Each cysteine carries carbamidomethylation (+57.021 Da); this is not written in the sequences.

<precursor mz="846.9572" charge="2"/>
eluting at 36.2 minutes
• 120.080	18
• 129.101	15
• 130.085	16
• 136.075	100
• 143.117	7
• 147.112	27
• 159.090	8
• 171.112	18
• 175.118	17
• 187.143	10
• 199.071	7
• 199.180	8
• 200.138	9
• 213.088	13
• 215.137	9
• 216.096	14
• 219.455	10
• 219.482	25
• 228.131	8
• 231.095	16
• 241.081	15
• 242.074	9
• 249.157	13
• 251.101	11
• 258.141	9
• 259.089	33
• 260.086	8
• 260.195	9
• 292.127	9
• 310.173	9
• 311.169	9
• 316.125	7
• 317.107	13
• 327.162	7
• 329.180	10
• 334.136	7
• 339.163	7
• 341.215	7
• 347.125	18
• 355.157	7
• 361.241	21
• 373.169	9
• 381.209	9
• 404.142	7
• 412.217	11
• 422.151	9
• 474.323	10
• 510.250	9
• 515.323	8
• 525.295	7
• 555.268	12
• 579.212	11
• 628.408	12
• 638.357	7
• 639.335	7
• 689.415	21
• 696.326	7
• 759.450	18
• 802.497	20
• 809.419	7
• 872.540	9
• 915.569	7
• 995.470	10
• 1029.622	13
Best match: LGSDYQNLLSQITIK, 0.99
Mods: none; Theoretical neutral mass: 1691.9094 Da; Intensity explained: 42%; Bond coverage: 10 of 14; Protein match: NAD-specific glutamate dehydrogenase (GDH2, P33327); Protein positions: 405-419
Labelled peaks:
• 120.080	18 = unknown
• 129.101	15 = y1-H2O
• 130.085	16 = y1-NH3
• 136.075	100 = Y immonium
• 143.117	7 = a2
• 147.112	27 = y1
• 159.090	8 = unknown
• 171.112	18 = b2
• 175.118	17 = unknown
• 187.143	10 = unknown
• 199.071	7 = unknown
• 199.180	8 = unknown
• 200.138	9 = unknown
• 213.088	13 = unknown
• 215.137	9 = unknown
• 216.096	14 = unknown
• 219.455	10 = unknown
• 219.482	25 = unknown
• 228.131	8 = unknown
• 231.095	16 = unknown
• 241.081	15 = unknown
• 242.074	9 = internal GSD-H2O
• 249.157	13 = unknown
• 251.101	11 = unknown
• 258.141	9 = b3
• 259.089	33 = unknown
• 260.086	8 = internal GSD
• 260.195	9 = y2
• 292.127	9 = unknown
• 310.173	9 = unknown
• 311.169	9 = internal LSQ-H2O
• 316.125	7 = unknown
• 317.107	13 = unknown
• 327.162	7 = unknown
• 329.180	10 = internal LSQ
• 334.136	7 = unknown
• 339.163	7 = unknown
• 341.215	7 = internal NLL
• 347.125	18 = unknown
• 355.157	7 = b4-H2O
• 361.241	21 = y3
• 373.169	9 = b4
• 381.209	9 = unknown
• 404.142	7 = unknown
• 412.217	11 = unknown
• 422.151	9 = unknown
• 474.323	10 = y4
• 510.250	9 = unknown
• 515.323	8 = unknown
• 525.295	7 = unknown
• 555.268	12 = unknown
• 579.212	11 = unknown
• 628.408	12 = unknown
• 638.357	7 = unknown
• 639.335	7 = unknown
• 689.415	21 = y6
• 696.326	7 = unknown
• 759.450	18 = unknown
• 802.497	20 = y7
• 809.419	7 = unknown
• 872.540	9 = unknown
• 915.569	7 = unknown
• 995.470	10 = unknown
• 1029.622	13 = y9

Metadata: In terms of species, the sample is from Saccharomyces cerevisiae. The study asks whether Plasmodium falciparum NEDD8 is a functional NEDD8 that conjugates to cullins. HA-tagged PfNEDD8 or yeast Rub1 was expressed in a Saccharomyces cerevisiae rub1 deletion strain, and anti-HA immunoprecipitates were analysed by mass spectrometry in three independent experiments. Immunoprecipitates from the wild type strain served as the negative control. The sample: strain: BY4741; material: anti-HA immunoprecipitate of cell lysate; genotype: rub1 deletion expressing HA-tagged P. falciparum NEDD8; treatment: anti-HA immunoprecipitation; medium: YPD; extract: in-gel tryptic digest. Proteolysis: trypsin. The peptide ions were fragmented by HCD; the mass spectrometer was Q Exactive HF.